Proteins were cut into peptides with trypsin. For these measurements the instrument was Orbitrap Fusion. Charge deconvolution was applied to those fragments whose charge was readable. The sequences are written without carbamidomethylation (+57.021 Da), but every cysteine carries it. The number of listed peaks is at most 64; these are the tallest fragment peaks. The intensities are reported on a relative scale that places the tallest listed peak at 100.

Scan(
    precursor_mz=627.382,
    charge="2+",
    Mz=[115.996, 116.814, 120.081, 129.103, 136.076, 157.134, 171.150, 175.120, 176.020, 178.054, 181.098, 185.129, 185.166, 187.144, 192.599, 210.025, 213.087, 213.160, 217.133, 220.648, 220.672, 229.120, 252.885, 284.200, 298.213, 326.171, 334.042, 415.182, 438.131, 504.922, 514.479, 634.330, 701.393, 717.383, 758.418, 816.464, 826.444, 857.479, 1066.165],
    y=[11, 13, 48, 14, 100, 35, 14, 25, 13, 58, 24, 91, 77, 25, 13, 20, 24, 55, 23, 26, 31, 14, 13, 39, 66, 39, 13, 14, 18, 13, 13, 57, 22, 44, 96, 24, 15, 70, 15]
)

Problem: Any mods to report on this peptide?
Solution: No, none.

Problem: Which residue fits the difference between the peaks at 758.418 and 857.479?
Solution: A residue mass of 99.068, that of valine (V), matches the observed gap of 99.061.

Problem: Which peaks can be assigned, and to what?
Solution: y1 = 175.120 | y7 = 701.393 | y8 = 758.418 | y9 = 857.479 | b2 = 185.129 | b3 = 298.213 | a2 = 157.134 | internal ALV = 284.200

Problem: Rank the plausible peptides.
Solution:
* LALVVGGGEVALR, probability 0.99

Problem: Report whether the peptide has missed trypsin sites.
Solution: None.

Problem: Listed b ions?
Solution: b2 and b3.